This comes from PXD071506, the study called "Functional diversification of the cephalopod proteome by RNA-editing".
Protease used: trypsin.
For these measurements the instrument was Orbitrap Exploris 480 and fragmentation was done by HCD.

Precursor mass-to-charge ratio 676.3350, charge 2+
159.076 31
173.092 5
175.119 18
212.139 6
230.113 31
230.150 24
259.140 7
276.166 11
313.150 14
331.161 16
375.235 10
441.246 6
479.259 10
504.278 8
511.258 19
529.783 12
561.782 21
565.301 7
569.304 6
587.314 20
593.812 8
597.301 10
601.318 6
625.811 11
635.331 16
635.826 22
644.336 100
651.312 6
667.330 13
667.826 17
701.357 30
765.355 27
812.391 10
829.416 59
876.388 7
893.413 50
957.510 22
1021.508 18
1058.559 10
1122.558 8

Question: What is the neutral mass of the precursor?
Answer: Using (m/z − 1.00728) × 2, the mass is 1350.655 Da.

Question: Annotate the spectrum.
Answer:
644.34,p-CH4SO^2
829.42,y7-CH4SO
893.41,y7
230.11,b3
159.08,b2
701.36,b7
765.36,y6
230.15,int TK
957.51,y8-CH4SO
561.78,y9^2
587.31,b6
511.26,y8^2
175.12,y1
1021.51,y8
667.83,p-NH3^2
331.16,b4
313.15,b4-H2O
667.33,p-H2O^2
529.78,y9-CH4SO^2
276.17,y2
625.81,y11^2
1058.56,y9-CH4SO
479.26,y8-CH4SO^2
375.24,y3
597.30,y10^2
1122.56,y9
593.81,y11-CH4SO^2
504.28,y4
876.39,y7-NH3
565.30,y10-CH4SO^2
259.14,y2-NH3
569.30,b6-H2O
212.14,int TK-H2O
441.25,b5-H2O
651.31,y5
173.09,int AT

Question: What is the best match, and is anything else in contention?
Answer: TGATKQNM[Oxidation]EVTR
Estimated probability: 0.99

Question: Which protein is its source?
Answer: 60 kDa neurofilament protein (Q01240, Doryteuthis pealeii), residues 338 to 349 (not unique: other genes encoding it, 2).

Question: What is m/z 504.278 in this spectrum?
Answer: m/z 504.278: y4, the last 4 residues (EVTR), charge 1+.

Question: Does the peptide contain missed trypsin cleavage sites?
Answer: The count is 1, after K5.

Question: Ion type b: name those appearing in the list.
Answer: b2, b3, b4, b6 and b7.